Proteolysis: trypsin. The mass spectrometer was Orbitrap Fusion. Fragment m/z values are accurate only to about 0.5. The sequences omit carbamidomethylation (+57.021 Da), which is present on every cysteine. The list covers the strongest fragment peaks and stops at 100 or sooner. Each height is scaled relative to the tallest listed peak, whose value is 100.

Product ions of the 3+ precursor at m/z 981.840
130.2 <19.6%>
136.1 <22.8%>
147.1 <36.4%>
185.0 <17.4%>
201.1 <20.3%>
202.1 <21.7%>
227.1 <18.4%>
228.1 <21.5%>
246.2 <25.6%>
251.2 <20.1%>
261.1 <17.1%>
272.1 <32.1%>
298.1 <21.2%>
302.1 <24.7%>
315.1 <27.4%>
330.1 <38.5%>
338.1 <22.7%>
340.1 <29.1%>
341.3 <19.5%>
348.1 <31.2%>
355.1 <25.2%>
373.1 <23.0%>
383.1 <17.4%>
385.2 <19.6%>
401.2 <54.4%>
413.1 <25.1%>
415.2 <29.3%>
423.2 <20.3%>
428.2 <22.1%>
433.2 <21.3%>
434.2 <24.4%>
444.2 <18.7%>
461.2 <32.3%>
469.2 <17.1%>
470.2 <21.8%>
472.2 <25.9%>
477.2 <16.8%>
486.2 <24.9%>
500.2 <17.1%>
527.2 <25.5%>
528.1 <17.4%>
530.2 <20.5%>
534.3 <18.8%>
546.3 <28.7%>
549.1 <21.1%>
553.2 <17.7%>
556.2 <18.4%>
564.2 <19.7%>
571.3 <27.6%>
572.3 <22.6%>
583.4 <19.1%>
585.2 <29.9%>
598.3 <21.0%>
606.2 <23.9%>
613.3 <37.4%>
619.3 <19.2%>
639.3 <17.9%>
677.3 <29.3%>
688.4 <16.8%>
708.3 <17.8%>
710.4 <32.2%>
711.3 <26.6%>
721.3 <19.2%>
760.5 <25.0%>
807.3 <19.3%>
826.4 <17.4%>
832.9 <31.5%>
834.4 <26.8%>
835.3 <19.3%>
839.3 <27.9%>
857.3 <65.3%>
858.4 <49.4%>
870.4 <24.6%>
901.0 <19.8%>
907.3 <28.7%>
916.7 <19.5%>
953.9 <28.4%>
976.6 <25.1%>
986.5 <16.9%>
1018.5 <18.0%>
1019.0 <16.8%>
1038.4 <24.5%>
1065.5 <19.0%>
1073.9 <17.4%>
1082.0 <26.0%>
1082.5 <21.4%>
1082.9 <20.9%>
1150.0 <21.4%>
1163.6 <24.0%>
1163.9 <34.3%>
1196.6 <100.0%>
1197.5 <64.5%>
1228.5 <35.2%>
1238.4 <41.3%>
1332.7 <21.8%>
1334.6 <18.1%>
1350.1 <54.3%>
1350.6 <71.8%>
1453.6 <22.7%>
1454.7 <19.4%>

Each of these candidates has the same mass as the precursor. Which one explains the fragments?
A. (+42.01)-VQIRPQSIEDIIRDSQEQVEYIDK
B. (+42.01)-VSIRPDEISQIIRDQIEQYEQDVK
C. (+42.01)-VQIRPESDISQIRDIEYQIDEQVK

It is B, (+42.01)-VSIRPDEISQIIRDQIEQYEQDVK.

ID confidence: 0.95
What each peak is: {"y1 +K": 147.1, "y2 +V": 246.2, "y8": 1038.4, "b6": 710.4, "b7 +E": 839.3, "b18^2": 1082.0, "b19^2 +Y": 1163.9, "b20^2 +E": 1228.5, "b22^2 +QD": 1350.1, "y2-18": 228.1, "y4-17": 472.2, "a2": 201.1, "b14^2 or y13^2": 832.9, "imm Y": 136.1}